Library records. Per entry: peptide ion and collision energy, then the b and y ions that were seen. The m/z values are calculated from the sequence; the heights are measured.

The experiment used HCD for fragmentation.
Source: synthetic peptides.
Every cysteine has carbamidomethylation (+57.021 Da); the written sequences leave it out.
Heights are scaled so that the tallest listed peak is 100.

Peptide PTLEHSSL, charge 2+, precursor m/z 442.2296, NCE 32
110.071[100][Imm-H] 132.102[68][y1] 199.108[26][b2]
219.134[49][y2] 289.650[43][b5^2] 333.166[33][b6^2]
441.234[20][b4] 443.225[42][y4] 572.267[10][y5]
578.293[10][b5] 685.352[28][y6] 786.399[79][y7]

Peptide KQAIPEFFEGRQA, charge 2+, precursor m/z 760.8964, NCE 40
218.114[5][y2] 257.161[15][b2] 328.198[23][b3]
374.215[3][y3] 431.236[38][y4] 441.282[6][b4]
560.279[6][y5] 707.347[8][y6] 854.416[25][y7]
983.458[5][y8] 1080.511[100][y9] 1147.578[2][b10]
1193.595[9][y10] 1264.632[14][y11] 1392.691[3][y12]

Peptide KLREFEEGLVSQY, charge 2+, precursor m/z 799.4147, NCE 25
182.081[8][y1] 242.186[2][b2] 310.140[33][y2]
397.172[56][y3] 398.287[4][b3] 466.745[2][b7^2]
495.256[7][b8^2] 496.240[14][y4] 527.330[4][b4]
551.798[59][b9^2] 601.332[77][b10^2] 609.324[2][y5]
644.848[40][b11^2] 666.346[4][y6] 674.398[6][b5]
708.878[100][b12^2] 735.367[2][y12^2] 795.388[4][y7]
803.441[15][b6] 932.484[17][b7] 989.505[7][b8]
1102.589[41][b9] 1201.658[90][b10] 1288.690[21][b11]
1356.643[3][y11]

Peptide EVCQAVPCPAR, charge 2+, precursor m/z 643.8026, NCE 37
175.119[12][y1] 229.118[16][b2] 300.650[3][y5^2]
343.209[10][y3] 389.149[3][b3] 503.239[4][y4]
588.245[3][b5] 600.292[100][y5] 699.361[26][y6]
770.398[31][y7] 898.456[16][y8] 1041.449[2][b9]
1058.487[14][y9]

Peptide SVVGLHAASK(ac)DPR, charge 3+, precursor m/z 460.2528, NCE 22
187.108[20][b2] 272.172[28][y2] 286.176[2][b3]
462.238[4][y8^2] 518.780[1][y9^2] 547.291[17][y10^2]
596.825[100][y11^2] 644.336[2][y5] 646.359[1][y12^2]
715.373[2][y6] 786.410[2][y7]

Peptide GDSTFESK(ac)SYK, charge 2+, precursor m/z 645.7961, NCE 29
147.113[14][y1] 173.056[19][b2] 260.088[10][b3]
310.176[13][y2] 361.135[4][b4] 397.208[23][y3]
465.732[13][y7^2] 508.204[2][b5] 516.256[7][y8^2]
559.772[1][y9^2] 567.314[15][y4] 654.346[63][y5]
783.388[89][y6] 930.457[100][y7] 1031.504[23][y8]
1118.536[11][y9]

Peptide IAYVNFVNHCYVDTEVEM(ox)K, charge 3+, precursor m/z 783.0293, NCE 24
185.128[44][b2] 294.148[6][y2] 348.192[29][b3]
423.191[6][y3] 447.260[12][b4] 522.259[6][y4]
651.302[6][y5] 691.322[9][b11^2] 713.802[6][y11^2]
740.856[6][b12^2] 752.349[12][y6] 770.824[12][y12^2]
798.369[3][b13^2] 820.358[18][y13^2] 867.376[26][y7]
893.892[18][y14^2] 950.914[74][y15^2] 966.445[12][y8]
1000.448[47][y16^2] 1081.980[100][y17^2] 1117.498[38][y18^2]